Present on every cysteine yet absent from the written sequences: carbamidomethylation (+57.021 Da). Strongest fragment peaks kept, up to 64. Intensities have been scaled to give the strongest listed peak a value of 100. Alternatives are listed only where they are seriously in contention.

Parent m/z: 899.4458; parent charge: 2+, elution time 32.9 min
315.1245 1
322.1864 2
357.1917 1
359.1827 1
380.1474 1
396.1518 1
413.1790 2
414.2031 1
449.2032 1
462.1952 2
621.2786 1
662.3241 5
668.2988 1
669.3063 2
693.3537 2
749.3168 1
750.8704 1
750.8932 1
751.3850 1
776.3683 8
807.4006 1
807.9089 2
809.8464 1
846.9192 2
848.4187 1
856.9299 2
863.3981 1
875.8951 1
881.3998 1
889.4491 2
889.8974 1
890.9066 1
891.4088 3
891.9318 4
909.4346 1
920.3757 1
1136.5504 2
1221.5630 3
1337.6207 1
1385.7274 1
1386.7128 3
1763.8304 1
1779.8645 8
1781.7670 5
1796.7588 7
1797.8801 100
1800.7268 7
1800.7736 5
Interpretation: SPNNPTGQLINPQDFR
Probability correct: 90%
Other possibilities: none
Modifications: none | Intensity explained: 63% | Bonds covered: 7 of 15 | From protein: Histidinol-phosphate aminotransferase (hisC, Q9S5G6) | Location: 154-169 | Observed mass: 1796.877 Da | Specificity: one end was not made by the enzyme | Stretches of unproven order: S1-P2, P5-G7, Q8-L9, P12-D14, F15-R16
Fragment assignments: parent (1797.8801) | y6 (776.3683) | y5 (662.3241) | b4 (413.1790) | y12++ (693.3537) | b11 (1136.5504) | y15-H2O++ (846.9192) | y2 (322.1864) | y14++ iso1 (807.9089) | y7 (889.4491) | y14++ (807.4006) | b9 (909.4346) | y12 (1385.7274) | b7 (668.2988) | b4-NH3 (396.1518)

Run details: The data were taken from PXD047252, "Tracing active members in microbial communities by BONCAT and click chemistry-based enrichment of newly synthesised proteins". The study covers Saccharomyces cerevisiae and Escherichia coli str. K-12 substr. W3110. Ball-mill lysis, acetone or methanol/chloroform protein extraction, click-chemistry biotin tagging, enrichment on amino acid-blocked streptavidin beads with DTT elution, FASP tryptic digestion; nanoLC timsTOF Pro in PASEF mode. Sample details: extract: newly synthesised protein eluate (amino acid-blocked streptavidin beads). The protease here was trypsin. The instrument in this experiment was Bruker Daltonics timsTOF series.